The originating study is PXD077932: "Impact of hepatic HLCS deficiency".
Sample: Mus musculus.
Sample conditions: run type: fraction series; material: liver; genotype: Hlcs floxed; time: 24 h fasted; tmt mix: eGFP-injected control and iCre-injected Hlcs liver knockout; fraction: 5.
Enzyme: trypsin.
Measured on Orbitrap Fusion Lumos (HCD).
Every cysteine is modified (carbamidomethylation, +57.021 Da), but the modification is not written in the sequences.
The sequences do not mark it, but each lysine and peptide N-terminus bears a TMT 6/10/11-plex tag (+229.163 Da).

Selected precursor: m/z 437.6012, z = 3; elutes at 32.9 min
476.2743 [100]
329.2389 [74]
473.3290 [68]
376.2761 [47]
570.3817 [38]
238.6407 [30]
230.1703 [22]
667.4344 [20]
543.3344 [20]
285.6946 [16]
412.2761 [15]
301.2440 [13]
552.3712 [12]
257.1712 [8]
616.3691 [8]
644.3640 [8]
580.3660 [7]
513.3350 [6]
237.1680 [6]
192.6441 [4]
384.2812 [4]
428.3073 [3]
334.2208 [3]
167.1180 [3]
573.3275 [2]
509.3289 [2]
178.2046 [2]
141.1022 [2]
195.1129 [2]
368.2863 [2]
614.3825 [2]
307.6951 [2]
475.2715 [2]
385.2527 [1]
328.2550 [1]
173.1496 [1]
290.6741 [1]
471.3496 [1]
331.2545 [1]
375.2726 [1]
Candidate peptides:
1. VM(ox)PAPPPK | almost certain
Theoretical neutral mass: 1309.7834 Da | Intensity explained: 83% | Bonds covered: 7 of 7 | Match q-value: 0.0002 | Measured neutral mass: 1309.782 Da
Peak annotations: 376.2761 y1, 473.3290 y2, 237.1680 y2++, 570.3817 y3, 285.6946 y3++, 667.4344 y4, 334.2208 y4++, 329.2389 b1, 476.2743 b2, 573.3275 b3, 644.3640 b4, 552.3712 y3-H2O, 412.2761 b2-CH4SO, 509.3289 b3-CH4SO, 580.3660 b4-CH4SO, 301.2440 a1, 616.3691 a4, 167.1180 internal-PP-CO, 195.1129 internal-PP, 230.1703 cleaved tag